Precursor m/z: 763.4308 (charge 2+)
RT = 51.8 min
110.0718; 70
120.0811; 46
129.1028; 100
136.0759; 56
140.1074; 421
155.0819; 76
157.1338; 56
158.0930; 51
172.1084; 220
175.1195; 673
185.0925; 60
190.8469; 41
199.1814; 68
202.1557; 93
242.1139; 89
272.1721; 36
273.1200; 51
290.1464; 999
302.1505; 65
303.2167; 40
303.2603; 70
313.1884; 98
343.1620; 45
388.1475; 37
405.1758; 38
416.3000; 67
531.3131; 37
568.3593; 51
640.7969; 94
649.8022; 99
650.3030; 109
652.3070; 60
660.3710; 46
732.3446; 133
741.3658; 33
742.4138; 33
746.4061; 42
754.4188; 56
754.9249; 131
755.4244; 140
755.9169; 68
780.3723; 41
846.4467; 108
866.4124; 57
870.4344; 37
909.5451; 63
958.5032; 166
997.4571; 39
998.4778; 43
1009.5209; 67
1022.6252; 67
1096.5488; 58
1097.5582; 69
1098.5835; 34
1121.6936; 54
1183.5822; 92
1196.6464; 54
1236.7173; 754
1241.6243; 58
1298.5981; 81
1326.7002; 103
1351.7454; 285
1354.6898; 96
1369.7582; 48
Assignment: K[+56.0262]QVRPMLLVDDR (prob. 85%)
PTMs: propionylation on K1
Monoisotopic mass: 1524.8446 Da
Error: +1.6 ppm
Explained intensity: 53%
Bonds covered: 7 of 11
Protein: Haloacid dehalogenase-like hydrolase domain-containing protein 2 (HDHD2, Q9H0R4)
Protein positions: 86-97
Neutral mass: 1524.847 Da
What each peak is: 157.1338 [a1+]; 158.0930 [y1-NH3+]; 175.1195 [y1+]; 273.1200 [y2-NH3+]; 290.1464 [y2+]; 313.1884 [b2+]; 388.1475 [y3-NH3+]; 405.1758 [y3+]; 568.3593 [b4+]; 754.4188 [precursor-H2O++]; 754.9249 [precursor-NH3++]; 755.4244 [precursor-NH3++ isotope]; 909.5451 [b7+]; 958.5032 [y8+]; 1022.6252 [b8+]; 1121.6936 [b9+]; 1196.6464 [y10-NH3+]; 1236.7173 [b10+]; 1351.7454 [b11+]

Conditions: The sample was prepared from Homo sapiens. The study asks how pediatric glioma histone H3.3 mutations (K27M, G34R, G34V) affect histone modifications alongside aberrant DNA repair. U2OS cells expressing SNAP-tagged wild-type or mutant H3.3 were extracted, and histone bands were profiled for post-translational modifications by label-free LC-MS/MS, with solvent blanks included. Sample conditions: strain: U2OS; material: cells (histone gel bands from total extract). The proteins had been digested by trypsin. Instrument = Q Exactive HF; fragmentation = HCD.